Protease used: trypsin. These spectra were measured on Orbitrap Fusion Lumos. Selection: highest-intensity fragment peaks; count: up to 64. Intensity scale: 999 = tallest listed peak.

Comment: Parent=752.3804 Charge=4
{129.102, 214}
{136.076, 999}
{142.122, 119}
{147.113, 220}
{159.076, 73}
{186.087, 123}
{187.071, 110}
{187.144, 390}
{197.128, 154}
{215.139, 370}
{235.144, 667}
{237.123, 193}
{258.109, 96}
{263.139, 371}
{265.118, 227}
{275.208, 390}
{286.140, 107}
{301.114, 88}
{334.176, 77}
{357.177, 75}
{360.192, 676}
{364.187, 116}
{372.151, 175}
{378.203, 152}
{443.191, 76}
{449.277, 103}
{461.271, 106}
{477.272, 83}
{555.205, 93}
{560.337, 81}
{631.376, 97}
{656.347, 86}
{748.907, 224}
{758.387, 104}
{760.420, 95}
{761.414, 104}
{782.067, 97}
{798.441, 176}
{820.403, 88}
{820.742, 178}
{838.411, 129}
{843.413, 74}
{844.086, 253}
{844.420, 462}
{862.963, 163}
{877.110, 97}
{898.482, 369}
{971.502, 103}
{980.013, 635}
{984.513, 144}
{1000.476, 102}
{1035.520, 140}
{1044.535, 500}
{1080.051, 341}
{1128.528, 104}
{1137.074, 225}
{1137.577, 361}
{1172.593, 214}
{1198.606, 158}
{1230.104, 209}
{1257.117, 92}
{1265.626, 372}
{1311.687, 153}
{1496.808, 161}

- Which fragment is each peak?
  y1-18 = 129.102; imm Y = 136.076; y1 = 147.113; AD-28 internal = 159.076; AN internal = 186.087; AD internal = 187.071; a2 = 187.144; b2-18 = 197.128; b2 = 215.139; YV-28 internal = 235.144; TY-28 internal = 237.123; ADA internal = 258.109; YV internal = 263.139; TY internal = 265.118; y2 = 275.208; VAD internal = 286.140; DAN internal = 301.114; YVA internal = 334.176; VADA internal = 357.177; b3-18 = 360.192; TYV internal = 364.187; ADAN internal = 372.151; b3 = 378.203; a4 = 449.277; y4 = 461.271; b4 = 477.272; y5 = 560.337; y6 = 631.376; y12^2 = 656.347; y14^2 = 748.907; y21^3 = 758.387; y7 = 760.420; y22^3 = 782.067; y15^2 = 798.441; y23^3 = 820.403; y23^3 13C = 820.742; y24^3 = 844.086; y24^3 13C = 844.420; y16^2 = 862.963; y25^3 = 877.110; y17^2 = 898.482; y18-17^2 = 971.502; y18^2 = 980.013; y9 = 984.513; y19-18^2 = 1035.520; y19^2 = 1044.535; y20^2 = 1080.051; y21^2 = 1137.074; y21^2 13C = 1137.577; y22^2 = 1172.593; y11 = 1198.606; y23^2 = 1230.104; y24-17^2 = 1257.117; y24^2 = 1265.626; y12 = 1311.687; y14 = 1496.808

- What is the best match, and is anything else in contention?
  1. LTYVADANAEYAEVGKIDVSHEAVADKK (prob. 99%)

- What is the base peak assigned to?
  At m/z 136.076: imm Y, corresponding to the immonium ion of tyrosine.